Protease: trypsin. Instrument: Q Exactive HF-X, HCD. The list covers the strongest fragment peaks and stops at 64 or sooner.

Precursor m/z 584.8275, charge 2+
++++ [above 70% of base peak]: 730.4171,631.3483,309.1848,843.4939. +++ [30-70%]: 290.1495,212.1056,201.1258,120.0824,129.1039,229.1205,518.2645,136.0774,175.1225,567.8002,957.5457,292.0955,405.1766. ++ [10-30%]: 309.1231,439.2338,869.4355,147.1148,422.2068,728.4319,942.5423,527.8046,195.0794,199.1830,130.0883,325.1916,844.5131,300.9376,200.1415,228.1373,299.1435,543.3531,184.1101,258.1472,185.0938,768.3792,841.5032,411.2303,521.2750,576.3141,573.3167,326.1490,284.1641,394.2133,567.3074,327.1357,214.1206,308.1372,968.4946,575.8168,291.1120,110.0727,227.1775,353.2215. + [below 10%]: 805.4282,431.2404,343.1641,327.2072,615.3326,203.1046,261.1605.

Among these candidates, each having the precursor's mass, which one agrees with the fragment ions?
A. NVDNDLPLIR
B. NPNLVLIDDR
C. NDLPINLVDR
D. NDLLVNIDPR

B fits best. Ion matches (b and y): 2 for A, 11 for B, 3 for C and 2 for D.

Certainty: 99%
Matched peaks: 175.1225 = y1, 290.1495 = y2, 405.1766 = y3, 518.2645 = y4, 631.3483 = y5, 730.4171 = y6, 843.4939 = y7, 957.5457 = y8, 527.8046 = y9++, 212.1056 = b2, 326.1490 = b3, 439.2338 = b4, 195.0794 = b2-NH3, 308.1372 = b3-H2O, 309.1231 = b3-NH3, 422.2068 = b4-NH3, 521.2750 = b5-NH3, 184.1101 = a2, 575.8168 = parent-H2O++, 576.3141 = parent-NH3++, 199.1830 = int. LI-CO, 200.1415 = int. NL-CO, 201.1258 = int. ID-CO, 227.1775 = int. LI, 228.1373 = int. NL, 229.1205 = int. ID, 325.1916 = int. PNL, 327.2072 = int. NLV